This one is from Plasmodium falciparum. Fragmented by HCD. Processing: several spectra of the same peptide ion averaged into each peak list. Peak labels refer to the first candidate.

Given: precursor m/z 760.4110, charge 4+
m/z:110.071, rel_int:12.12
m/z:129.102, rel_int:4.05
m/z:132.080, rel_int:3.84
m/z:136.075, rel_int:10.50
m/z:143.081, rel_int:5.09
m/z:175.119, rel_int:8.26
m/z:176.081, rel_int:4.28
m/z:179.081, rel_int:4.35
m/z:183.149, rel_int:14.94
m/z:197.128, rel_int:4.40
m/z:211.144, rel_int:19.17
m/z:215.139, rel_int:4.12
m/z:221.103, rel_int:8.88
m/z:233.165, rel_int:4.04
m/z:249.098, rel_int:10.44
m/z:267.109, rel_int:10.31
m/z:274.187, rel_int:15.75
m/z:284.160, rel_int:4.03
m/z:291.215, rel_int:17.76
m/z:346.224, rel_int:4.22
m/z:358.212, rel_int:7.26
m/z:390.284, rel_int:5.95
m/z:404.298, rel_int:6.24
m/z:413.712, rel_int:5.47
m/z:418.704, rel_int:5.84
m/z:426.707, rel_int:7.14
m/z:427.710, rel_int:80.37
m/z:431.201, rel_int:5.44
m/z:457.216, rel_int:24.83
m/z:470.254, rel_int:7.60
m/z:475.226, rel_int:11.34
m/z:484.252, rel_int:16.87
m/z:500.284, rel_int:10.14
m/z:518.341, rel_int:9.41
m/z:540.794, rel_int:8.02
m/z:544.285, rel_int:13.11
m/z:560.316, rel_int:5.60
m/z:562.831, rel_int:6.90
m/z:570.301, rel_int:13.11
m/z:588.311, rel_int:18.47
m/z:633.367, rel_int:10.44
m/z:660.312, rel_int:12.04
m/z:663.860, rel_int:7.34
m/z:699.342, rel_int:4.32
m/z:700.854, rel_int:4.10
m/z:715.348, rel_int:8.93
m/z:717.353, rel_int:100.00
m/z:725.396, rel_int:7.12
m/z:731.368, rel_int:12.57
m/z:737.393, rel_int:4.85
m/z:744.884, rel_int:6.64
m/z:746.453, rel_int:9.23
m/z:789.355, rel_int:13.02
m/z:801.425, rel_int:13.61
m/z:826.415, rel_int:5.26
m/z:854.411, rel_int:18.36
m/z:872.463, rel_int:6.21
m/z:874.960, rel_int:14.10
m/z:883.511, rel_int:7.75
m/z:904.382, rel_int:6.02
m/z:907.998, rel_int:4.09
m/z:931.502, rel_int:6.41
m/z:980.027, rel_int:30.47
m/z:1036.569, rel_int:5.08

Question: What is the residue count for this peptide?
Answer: It contains 23 residues.

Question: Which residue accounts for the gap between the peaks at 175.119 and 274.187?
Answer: The distance between the peaks is 99.068, which fits the residue mass of valine (V), 99.068.

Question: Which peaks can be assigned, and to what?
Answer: imm. H (110.071), y1 (175.119), internal LP-CO (183.149), internal TI-H2O (197.128), internal LP (211.144), internal TI (215.139), internal EH-H2O (249.098), internal EH (267.109), y2 (274.187), internal PLF (358.212), b6-H2O++ (418.704), b6++ (427.710), b3-H2O (457.216), b3 (475.226), b7++ (484.252), y4 (500.284), b8++ (540.794), a4 (560.316), b4-H2O (570.301), b4 (588.311), y5 (660.312), b5-H2O (699.342), y10-NH3++ (700.854), b5 (717.353), y11++ (744.884), y6 (789.355), y12++ (801.425), a6 (826.415), b6 (854.411), y13++ (874.960), y7 (904.382), y14++ (931.502), y15++ (980.027), y16++ (1036.569)

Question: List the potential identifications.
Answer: [iTRAQ4plex]-DNTIEHLLPLFLAQLK[iTRAQ4plex]DEC[Carbamidomethyl]PEVR 99%

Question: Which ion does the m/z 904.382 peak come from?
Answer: m/z 904.382 represents y7, namely the last 7 residues (DECPEVR), charge 1+.